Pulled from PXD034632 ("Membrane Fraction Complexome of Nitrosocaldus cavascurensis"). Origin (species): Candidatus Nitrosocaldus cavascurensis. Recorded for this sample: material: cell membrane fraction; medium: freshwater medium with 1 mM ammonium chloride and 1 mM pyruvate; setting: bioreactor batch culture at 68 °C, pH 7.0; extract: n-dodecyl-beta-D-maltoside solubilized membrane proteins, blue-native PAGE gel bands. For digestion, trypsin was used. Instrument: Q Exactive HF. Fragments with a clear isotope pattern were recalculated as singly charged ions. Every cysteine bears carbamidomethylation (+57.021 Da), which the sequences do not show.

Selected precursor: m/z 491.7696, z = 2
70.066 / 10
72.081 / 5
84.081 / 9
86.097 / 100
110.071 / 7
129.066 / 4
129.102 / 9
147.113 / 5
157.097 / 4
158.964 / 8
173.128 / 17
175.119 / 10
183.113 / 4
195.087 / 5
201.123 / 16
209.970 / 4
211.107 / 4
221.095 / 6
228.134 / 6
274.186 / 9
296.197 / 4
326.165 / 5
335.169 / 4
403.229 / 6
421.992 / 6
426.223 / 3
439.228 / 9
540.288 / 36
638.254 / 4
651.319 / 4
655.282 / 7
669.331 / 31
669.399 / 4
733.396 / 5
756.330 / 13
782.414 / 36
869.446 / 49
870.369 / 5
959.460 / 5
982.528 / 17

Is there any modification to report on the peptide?
None to report.

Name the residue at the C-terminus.
Arginine, i.e. R.

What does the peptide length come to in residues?
The peptide is 8 residues long.

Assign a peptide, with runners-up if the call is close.
LSIEHEVR
Confidence: 99%
Competing matches: n/a

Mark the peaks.
72.08 (Imm-V) | 86.10 (Imm-L/I) | 110.07 (Imm-H) | 173.13 (a2) | 175.12 (y1) | 183.11 (b2-H2O) | 201.12 (b2) | 274.19 (y2) | 296.20 (b3-H2O) | 326.17 (y5-H2O^2) | 335.17 (y5^2) | 403.23 (y3) | 426.22 (y7-H2O^2) | 540.29 (y4) | 651.32 (y5-H2O) | 669.33 (y5) | 782.41 (y6) | 869.45 (y7) | 982.53 (prec)

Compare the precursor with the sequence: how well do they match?
Using the theoretical m/z of 491.7694, one obtains an error of +0.3 ppm.

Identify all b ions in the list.
b2.

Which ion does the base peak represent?
That's Imm-L/I at m/z 86.097, in other words the immonium ion of leucine or isoleucine.

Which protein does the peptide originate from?
ABC-type dipeptide/oligopeptide/nickel transport system, permease component (NCAV_1567, A0A2K5ASW4), residues 39 to 46.